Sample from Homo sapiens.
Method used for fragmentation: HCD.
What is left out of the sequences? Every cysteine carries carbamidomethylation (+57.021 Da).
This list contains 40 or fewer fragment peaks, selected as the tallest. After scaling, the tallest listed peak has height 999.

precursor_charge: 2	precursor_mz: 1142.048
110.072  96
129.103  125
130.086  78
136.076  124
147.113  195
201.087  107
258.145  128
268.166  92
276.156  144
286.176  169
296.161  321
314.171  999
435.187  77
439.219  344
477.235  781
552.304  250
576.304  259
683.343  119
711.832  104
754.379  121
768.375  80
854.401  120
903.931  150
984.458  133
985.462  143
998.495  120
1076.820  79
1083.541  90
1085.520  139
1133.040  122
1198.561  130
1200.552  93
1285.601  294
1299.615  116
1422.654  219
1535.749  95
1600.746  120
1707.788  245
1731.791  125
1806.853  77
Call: [+42.0106]-ASLYVGDLHSDVTEAMLYEK [99%]
Mods: acetylation on the N-terminus
Calculated mass: 2282.0777 Da
Matched intensity: 96%
Source protein: Polyadenylate-binding protein 4 (PABPC4, Q13310)
Position in protein: 11-30
Species: Homo sapiens
Order not shown by the fragments: A1-S2, G6-D7, T13-E14
Peak identities:
110.072  immonium H
129.103  y_1-H2O
130.086  y_1-NH3
136.076  immonium Y
147.113  y_1
201.087  b_2
258.145  y_2-H2O
276.156  y_2
286.176  a_3
296.161  b_3-H2O
314.171  b_3
435.187  int YVGD
439.219  y_3
477.235  b_4
552.304  y_4
576.304  b_5
683.343  y_5
711.832  y_12++
754.379  y_6
768.375  y_13++
854.401  y_15++
903.931  y_16++
985.462  y_17++
998.495  b_9
1083.541  y_9
1085.520  b_10
1133.040  precursor-H2O++
1198.561  y_10
1200.552  b_11
1285.601  y_11
1299.615  b_12
1422.654  y_12
1535.749  y_13
1600.746  b_15
1707.788  y_15
1731.791  b_16
1806.853  y_16